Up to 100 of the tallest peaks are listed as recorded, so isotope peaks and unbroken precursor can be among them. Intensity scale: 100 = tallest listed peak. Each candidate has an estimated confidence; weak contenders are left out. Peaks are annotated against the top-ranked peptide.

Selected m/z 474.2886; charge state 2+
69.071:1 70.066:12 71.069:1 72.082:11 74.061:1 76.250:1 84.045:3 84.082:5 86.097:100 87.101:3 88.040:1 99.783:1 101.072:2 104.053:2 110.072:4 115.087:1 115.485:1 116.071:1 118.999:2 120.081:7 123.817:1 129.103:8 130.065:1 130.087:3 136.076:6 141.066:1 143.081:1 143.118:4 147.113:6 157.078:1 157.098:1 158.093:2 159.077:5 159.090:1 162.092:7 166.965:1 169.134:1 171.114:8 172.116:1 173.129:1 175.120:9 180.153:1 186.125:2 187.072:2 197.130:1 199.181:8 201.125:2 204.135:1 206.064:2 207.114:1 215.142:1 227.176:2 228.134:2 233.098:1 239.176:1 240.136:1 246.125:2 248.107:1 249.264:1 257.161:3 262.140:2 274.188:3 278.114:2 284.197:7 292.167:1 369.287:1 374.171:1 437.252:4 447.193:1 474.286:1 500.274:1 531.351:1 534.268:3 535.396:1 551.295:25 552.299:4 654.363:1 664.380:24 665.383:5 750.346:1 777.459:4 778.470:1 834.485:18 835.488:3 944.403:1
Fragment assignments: 175.120 = y1 +R; 274.188 = y2 +V; 437.252 = y3 +Y; 551.295 = y4 +N; 664.380 = y5 +I; 777.459 = y6 +L; 834.485 = y7 +G; 171.114 = b2 +LG; 284.197 = b3 +L; 158.093 = y1-17; 257.161 = y2-17; 534.268 = y4-17; 143.118 = a2; 474.286 = precursor(2+); 199.181 = LI-28 internal; 227.176 = LI internal; 228.134 = IN internal; 278.114 = NY internal; 72.082 = immonium V; 86.097 = immonium L/I; 136.076 = immonium Y; 87.101 = immonium L/I 13C; 172.116 = b2 13C; 552.299 = y4 13C; 665.383 = y5 13C; 835.488 = y7 13C
Likeliest peptide: LGLINYVR, 99%
Chemical formula: C44H74N12O11
Precursor mass error: +2.8 ppm
Matched intensity: 69%
Bond coverage: 7 of 7
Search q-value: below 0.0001

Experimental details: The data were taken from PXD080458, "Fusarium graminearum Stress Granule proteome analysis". Organism of origin: Fusarium graminearum. The sample: extract: stress granule-enriched fraction. The digesting enzyme was trypsin. Source instrument: Q Exactive.